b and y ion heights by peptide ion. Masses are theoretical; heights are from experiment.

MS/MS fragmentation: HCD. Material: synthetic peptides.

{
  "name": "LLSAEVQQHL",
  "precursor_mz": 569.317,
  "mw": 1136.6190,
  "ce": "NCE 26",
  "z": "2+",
  "mz": [227.175, 269.161, 314.207, 385.245, 397.219, 456.233, 503.769, 512.775, 514.287, 525.278, 624.346, 753.389, 824.426, 911.458, 1024.542],
  "i": [30, 5, 6, 1, 4, 6, 4, 5, 2, 7, 13, 16, 14, 100, 6],
  "assignment": ["b2", "y2", "b3", "b4", "y3", "y8++", "b9++", "y9++", "b5", "y4", "y5", "y6", "y7", "y8", "y9"]
}

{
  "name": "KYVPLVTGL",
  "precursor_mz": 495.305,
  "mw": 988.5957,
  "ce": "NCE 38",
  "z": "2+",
  "mz": [132.102, 189.123, 290.171, 292.166, 389.239, 391.234, 488.287, 599.376, 601.371, 700.439, 801.487, 858.508],
  "i": [80, 100, 34, 13, 6, 73, 14, 5, 84, 28, 5, 3],
  "assignment": ["y1", "y2", "y3", "b2", "y4", "b3", "b4", "y6", "b5", "b6", "b7", "b8"]
}

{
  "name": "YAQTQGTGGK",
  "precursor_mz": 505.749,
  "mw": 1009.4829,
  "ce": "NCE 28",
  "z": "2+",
  "mz": [147.113, 235.108, 261.156, 362.203, 363.166, 388.698, 419.225, 547.283, 648.331, 776.390, 847.427],
  "i": [11, 59, 9, 7, 20, 41, 40, 27, 100, 88, 48],
  "assignment": ["y1", "b2", "y3", "y4", "b3", "y8++", "y5", "y6", "y7", "y8", "y9"]
}

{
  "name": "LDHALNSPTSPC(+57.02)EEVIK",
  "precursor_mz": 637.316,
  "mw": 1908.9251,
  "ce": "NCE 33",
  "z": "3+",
  "mz": [147.113, 229.118, 260.197, 332.674, 359.265, 366.177, 376.190, 389.194, 424.717, 437.214, 437.721, 475.241, 481.237, 488.308, 550.298, 580.287, 617.350, 664.341, 751.373, 777.381, 848.426, 874.434, 949.474, 961.466, 1036.506, 1062.514, 1159.566],
  "i": [21, 3, 12, 1, 6, 16, 5, 4, 5, 27, 88, 3, 14, 8, 24, 9, 11, 23, 53, 25, 1, 100, 6, 36, 4, 16, 5],
  "assignment": ["y1", "b2", "y2", "b6++", "y3", "b3", "b7++", "y6++", "b8++", "b4", "y7++", "b9++", "y8++", "y4", "b5", "y10++", "y5", "b6", "b7", "y6", "b8", "y7", "b9", "y8", "b10", "y9", "y10"]
}

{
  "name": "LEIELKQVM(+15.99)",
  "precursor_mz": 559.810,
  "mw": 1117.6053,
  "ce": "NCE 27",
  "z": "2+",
  "mz": [166.053, 243.134, 265.122, 356.218, 382.205, 393.180, 438.747, 485.261, 503.268, 521.275, 598.345, 634.359, 726.440, 763.402, 854.498, 876.486, 953.567, 1005.529],
  "i": [23, 100, 7, 14, 1, 5, 17, 10, 2, 25, 6, 41, 1, 51, 7, 87, 10, 12],
  "assignment": ["y1", "b2", "y2", "b3", "y6++", "y3", "y7++", "b4", "y8++", "y4", "b5", "y5", "b6", "y6", "b7", "y7", "b8", "y8"]
}

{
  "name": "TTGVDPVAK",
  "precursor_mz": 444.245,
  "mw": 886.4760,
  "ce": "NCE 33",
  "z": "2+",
  "mz": [147.113, 203.103, 218.150, 260.124, 317.218, 393.721, 414.271, 529.298, 628.366, 685.388, 786.436],
  "i": [12, 23, 30, 2, 4, 2, 100, 23, 9, 65, 10],
  "assignment": ["y1", "b2", "y2", "b3", "y3", "y8++", "y4", "y5", "y6", "y7", "y8"]
}

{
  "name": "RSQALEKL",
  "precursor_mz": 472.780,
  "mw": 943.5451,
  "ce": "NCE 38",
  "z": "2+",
  "mz": [132.102, 222.122, 244.140, 260.197, 372.199, 389.239, 407.233, 443.236, 556.320, 685.363, 813.458],
  "i": [8, 8, 3, 25, 17, 3, 1, 73, 62, 100, 12],
  "assignment": ["y1", "b4++", "b2", "y2", "b3", "y3", "b7++", "b4", "b5", "b6", "b7"]
}

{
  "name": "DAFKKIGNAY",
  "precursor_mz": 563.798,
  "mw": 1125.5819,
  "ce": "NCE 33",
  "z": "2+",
  "mz": [182.081, 187.071, 253.118, 334.140, 367.161, 380.721, 397.232, 424.183, 437.743, 470.766, 473.261, 506.285, 537.267, 590.330, 665.362, 703.414, 760.435, 793.457, 874.478, 940.525, 945.515],
  "i": [100, 63, 50, 15, 3, 8, 15, 4, 10, 76, 20, 47, 12, 16, 82, 22, 30, 85, 11, 32, 11],
  "assignment": ["y1", "b2", "y2", "b3", "y3", "b7++", "y7++", "y4", "b8++", "y8++", "b9++", "y9++", "y5", "b5", "y6", "b6", "b7", "y7", "b8", "y8", "b9"]
}

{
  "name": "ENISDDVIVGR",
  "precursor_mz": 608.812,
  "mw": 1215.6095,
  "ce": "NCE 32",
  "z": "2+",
  "mz": [175.119, 232.140, 244.093, 331.209, 357.177, 444.293, 543.361, 658.388, 773.415, 860.447, 973.531],
  "i": [5, 17, 40, 17, 4, 23, 22, 26, 35, 100, 23],
  "assignment": ["y1", "y2", "b2", "y3", "b3", "y4", "y5", "y6", "y7", "y8", "y9"]
}

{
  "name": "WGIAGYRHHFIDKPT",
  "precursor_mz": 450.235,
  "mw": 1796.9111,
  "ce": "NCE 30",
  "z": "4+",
  "mz": [120.066, 217.118, 244.108, 345.213, 360.700, 429.229, 457.570, 460.240, 471.241, 481.249, 485.251, 497.759, 518.944, 537.951, 539.770, 573.324, 575.809, 613.304, 657.341, 669.846, 685.852, 720.393, 721.370, 1225.601],
  "i": [4, 100, 4, 18, 6, 33, 6, 27, 1, 25, 1, 1, 11, 78, 2, 27, 1, 27, 2, 2, 18, 12, 48, 6],
  "assignment": ["y1", "y2", "b2", "y3", "y6++", "y7++", "y11+++", "y4", "b8++", "y12+++", "b5", "y8++", "y13+++", "y14+++", "b9++", "y5", "y9++", "b10++", "y10++", "b11++", "y11++", "y6", "y12++", "b10"]
}

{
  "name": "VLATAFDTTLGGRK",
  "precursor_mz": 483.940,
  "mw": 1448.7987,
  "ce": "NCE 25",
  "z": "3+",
  "mz": [213.160, 284.197, 417.257, 497.769, 530.341, 533.288, 583.812, 619.330, 631.389, 675.872, 732.436, 847.463, 994.532, 1065.569],
  "i": [16, 2, 4, 5, 2, 9, 19, 100, 2, 19, 3, 4, 3, 1],
  "assignment": ["b2", "b3", "y4", "y9++", "y5", "y10++", "y11++", "y12++", "y6", "y13++", "y7", "y8", "y9", "y10"]
}

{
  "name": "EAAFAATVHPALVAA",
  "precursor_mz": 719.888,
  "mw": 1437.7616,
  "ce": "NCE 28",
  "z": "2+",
  "mz": [161.092, 201.087, 260.160, 272.124, 419.193, 490.230, 533.769, 541.334, 561.267, 590.311, 639.846, 675.364, 678.393, 777.462, 878.509, 898.442, 949.547, 1020.584, 1066.532, 1167.652, 1179.616, 1238.689, 1278.684],
  "i": [78, 60, 14, 99, 28, 26, 6, 24, 13, 25, 14, 11, 19, 16, 47, 15, 82, 100, 7, 46, 31, 21, 25],
  "assignment": ["y2", "b2", "y3", "b3", "b4", "b5", "b11++", "y6", "b6", "b12++", "b13++", "b14++", "y7", "y8", "y9", "b9", "y10", "y11", "b11", "y12", "b12", "y13", "b13"]
}